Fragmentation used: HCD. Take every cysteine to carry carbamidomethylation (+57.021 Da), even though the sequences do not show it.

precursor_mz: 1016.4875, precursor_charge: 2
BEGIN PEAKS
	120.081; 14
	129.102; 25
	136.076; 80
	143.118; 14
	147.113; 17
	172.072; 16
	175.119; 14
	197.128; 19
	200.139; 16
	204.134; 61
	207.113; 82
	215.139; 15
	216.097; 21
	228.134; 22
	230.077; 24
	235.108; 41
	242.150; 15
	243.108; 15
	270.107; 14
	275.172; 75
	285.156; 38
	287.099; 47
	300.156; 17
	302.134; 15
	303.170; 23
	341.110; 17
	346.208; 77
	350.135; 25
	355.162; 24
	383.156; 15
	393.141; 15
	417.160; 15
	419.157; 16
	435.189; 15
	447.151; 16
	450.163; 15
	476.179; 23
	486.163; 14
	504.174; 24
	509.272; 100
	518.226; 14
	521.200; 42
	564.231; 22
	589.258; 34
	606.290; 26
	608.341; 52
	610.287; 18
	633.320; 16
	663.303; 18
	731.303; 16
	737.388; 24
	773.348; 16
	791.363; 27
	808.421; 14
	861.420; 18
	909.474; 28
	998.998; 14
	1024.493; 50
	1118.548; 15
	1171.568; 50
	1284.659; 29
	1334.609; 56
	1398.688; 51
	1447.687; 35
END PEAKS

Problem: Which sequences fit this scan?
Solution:
#1 AYDNGINLFDTAEVYAAGK, confident, 99%

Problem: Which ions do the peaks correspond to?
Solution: 120.081 immonium F, 129.102 y1-H2O, 136.076 immonium Y, 147.113 y1, 172.072 internal-NG, 200.139 internal-IN-CO, 204.134 y2, 207.113 a2, 228.134 internal-IN, 230.077 internal-DN, 235.108 b2, 275.172 y3, 285.156 internal-NGI, 287.099 internal-DNG, 300.156 internal-AEV, 302.134 internal-TAE, 346.208 y4, 350.135 b3, 393.141 internal-YDN, 417.160 internal-DTAE, 435.189 internal-FDTA, 447.151 b4-NH3, 450.163 internal-YDNG, 504.174 b5-NH3, 509.272 y5, 521.200 b5, 608.341 y6, 731.303 b7-NH3, 737.388 y7, 808.421 y8, 909.474 y9, 1024.493 y10, 1171.568 y11, 1284.659 y12, 1398.688 y13

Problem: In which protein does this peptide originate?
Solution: Voltage-gated potassium channel subunit beta-2 (KCNAB2, Q13303), residues 76 to 94.